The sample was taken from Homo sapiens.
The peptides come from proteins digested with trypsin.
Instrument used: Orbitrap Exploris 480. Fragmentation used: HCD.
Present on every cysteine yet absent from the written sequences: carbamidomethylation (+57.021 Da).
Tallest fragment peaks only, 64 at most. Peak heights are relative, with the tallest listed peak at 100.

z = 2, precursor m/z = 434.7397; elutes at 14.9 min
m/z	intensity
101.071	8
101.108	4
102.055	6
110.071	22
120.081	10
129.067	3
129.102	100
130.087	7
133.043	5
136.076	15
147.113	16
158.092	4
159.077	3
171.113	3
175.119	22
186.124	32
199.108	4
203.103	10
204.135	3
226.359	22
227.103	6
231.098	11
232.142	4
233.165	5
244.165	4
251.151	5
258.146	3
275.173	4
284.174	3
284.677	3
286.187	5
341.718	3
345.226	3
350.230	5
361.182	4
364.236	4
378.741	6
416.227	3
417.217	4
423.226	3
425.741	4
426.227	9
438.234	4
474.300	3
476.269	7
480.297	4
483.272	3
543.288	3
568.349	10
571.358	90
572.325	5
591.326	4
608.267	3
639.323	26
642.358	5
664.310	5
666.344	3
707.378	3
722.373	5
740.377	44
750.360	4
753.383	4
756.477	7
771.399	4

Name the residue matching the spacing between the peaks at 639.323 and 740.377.
For a gap of 101.054, the match is threonine (T), with residue mass 101.048.

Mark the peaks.
| m/z | ion |
|---|---|
| 175.119 | y1 +R |
| 345.226 | y3 +GL |
| 476.269 | y4 +M |
| 639.323 | y5 +Y |
| 740.377 | y6 +T |
| 158.092 | y1-NH3 |
| 722.373 | y6-H2O |
| 101.108 | a1 |
| 425.741 | prec-H2O++ |
| 426.227 | prec-NH3++ |
| 136.076 | immonium Y |

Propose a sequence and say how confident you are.
KTYMGLR [confident]

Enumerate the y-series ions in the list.
y1, y3, y4, y5 and y6.

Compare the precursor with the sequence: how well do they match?
A theoretical m/z of 434.7391 puts the error at +1.4 ppm.

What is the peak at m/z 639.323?
m/z 639.323, ion y5, the last 5 residues (YMGLR), charge 1+.

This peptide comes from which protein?
CLIP-associating protein 2 (CLASP2, O75122), residues 276 to 282.